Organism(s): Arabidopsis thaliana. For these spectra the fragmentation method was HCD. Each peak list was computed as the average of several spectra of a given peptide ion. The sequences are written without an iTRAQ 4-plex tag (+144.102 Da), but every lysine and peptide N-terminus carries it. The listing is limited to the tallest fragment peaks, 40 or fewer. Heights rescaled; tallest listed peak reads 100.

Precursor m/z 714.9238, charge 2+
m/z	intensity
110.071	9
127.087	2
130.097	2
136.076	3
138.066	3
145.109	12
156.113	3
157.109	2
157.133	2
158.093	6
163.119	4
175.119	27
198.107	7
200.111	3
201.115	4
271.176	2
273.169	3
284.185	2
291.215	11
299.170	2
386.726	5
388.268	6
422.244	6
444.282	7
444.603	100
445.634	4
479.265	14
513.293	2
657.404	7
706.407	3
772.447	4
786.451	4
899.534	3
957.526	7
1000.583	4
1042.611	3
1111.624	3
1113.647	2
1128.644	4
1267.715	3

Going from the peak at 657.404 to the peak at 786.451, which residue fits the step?
Delta = 129.047; match: glutamate (E) (residue mass 129.043).

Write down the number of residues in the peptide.
Residues: 11.

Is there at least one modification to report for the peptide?
Negative.

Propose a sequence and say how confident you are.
{"RQTIEANLALR": "secure"}

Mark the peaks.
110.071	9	?
127.087	2	?
130.097	2	?
136.076	3	?
138.066	3	?
145.109	12	cleaved tag
156.113	3	?
157.109	2	y1-H2O
157.133	2	?
158.093	6	y1-NH3
163.119	4	?
175.119	27	y1
198.107	7	?
200.111	3	?
201.115	4	?
271.176	2	y2-NH3
273.169	3	?
284.185	2	?
291.215	11	?
299.170	2	ANL internal
386.726	5	b5^2
388.268	6	?
422.244	6	b6^2
444.282	7	?
444.603	100	?
445.634	4	?
479.265	14	b7^2
513.293	2	b3-NH3
657.404	7	y6
706.407	3	precursor-NH3^2
772.447	4	b5
786.451	4	y7
899.534	3	y8
957.526	7	b7
1000.583	4	y9
1042.611	3	?
1111.624	3	y10-NH3
1113.647	2	?
1128.644	4	y10
1267.715	3	?

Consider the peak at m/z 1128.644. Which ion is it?
At m/z 1128.644 the ion is y10, which denotes the last 10 residues (QTIEANLALR), charge 1+.

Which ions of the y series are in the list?
y1, y6, y7, y8, y9 and y10.

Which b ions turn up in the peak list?
b5, b6 and b7.

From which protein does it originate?
ATP synthase epsilon chain, chloroplastic (atpE, P09468), residues 110 to 120.